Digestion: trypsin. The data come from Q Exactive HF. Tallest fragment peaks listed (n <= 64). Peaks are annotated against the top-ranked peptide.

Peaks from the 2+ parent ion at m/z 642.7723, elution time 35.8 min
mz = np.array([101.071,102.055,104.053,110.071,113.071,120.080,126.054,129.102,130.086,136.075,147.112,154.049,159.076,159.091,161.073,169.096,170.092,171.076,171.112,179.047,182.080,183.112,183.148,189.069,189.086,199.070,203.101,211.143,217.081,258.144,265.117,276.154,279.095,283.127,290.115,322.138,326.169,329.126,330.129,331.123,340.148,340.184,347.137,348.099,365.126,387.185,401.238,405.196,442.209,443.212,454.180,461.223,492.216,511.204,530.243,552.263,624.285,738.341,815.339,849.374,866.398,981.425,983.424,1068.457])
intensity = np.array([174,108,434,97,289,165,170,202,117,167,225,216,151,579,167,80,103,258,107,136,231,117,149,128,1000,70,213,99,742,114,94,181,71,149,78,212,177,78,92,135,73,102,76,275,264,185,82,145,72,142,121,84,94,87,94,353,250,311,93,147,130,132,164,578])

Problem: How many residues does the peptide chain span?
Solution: Its length is 10 residues.

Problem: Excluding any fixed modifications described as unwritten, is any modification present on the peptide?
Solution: No, none.

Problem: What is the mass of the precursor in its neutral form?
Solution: 1283.530 Da, i.e. (m/z − 1.00728) × 2.

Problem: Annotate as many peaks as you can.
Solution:
- y1 +K, 147.112
- y2 +E, 276.154
- y3 +E, 405.196
- y4 +F, 552.263
- y5 +W, 738.341
- y6 +Q, 866.398
- y7 +D, 981.425
- y8 +S, 1068.457
- b2 +SE, 217.081
- y1-H2O, 129.102
- y1-NH3, 130.086
- y2-H2O, 258.144
- y3-H2O, 387.185
- y6-NH3, 849.374
- b2-H2O, 199.070
- a2, 189.086
- internal SDQ, 331.123
- imm. Q, 101.071
- imm. E, 102.055
- imm. F, 120.080
- imm. W, 159.091

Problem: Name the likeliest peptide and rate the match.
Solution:
- SESDQWFEEK [very high]

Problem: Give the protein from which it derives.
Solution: Sorting nexin-2 (LOC116297462, A0A6P8IA27, Actinia tenebrosa), residues 274 to 283.